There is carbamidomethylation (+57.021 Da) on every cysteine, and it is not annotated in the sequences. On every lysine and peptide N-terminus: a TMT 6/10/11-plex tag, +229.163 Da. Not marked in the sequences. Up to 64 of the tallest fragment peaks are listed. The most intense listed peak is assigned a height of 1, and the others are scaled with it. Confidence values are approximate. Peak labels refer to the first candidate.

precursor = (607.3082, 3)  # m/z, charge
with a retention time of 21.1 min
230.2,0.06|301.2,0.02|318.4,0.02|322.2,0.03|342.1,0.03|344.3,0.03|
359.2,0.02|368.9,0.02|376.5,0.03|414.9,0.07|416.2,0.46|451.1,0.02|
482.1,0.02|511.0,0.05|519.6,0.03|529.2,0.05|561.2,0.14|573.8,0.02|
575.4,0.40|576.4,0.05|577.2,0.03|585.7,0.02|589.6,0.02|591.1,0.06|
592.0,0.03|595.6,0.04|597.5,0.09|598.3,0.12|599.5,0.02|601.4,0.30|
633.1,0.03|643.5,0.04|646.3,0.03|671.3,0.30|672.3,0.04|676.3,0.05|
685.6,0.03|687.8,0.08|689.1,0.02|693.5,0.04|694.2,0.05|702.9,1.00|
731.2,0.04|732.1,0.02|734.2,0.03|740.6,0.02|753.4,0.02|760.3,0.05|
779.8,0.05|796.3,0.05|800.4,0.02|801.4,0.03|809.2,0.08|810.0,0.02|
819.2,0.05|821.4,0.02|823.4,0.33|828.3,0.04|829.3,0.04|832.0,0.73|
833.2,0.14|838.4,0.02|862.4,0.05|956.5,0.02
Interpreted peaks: 301.2 b1 | 359.2 y3 | 416.2 b2 | 529.2 b3 | 575.4 b9²⁺ | 601.4 p-H2O³⁺ | 646.3 y12²⁺ | 671.3 y6 | 672.3 y6 isotope | 702.9 y13²⁺ | 753.4 b5-H2O | 760.3 y14²⁺ | 823.4 b14²⁺ | 828.3 b6
Rank 1: ADLNQGIGEPQSPSR + a sodium ion in place of a proton (+21.982 Da) (site open)
Reliability: fairly high
Measured neutral mass: 1818.903 Da

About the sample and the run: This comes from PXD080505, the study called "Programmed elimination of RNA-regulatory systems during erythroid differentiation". Species listed for the study: Homo sapiens and Mus musculus. Conditions of this sample: material: sorted blood reticulocytes; method: TMT multiplexed, SPS-MS3 with FAIMS; fraction: BPRP fraction 08. The sample was digested using trypsin. Peptides were fragmented with CID. MS2 resolution: low (0.5 m/z tolerance).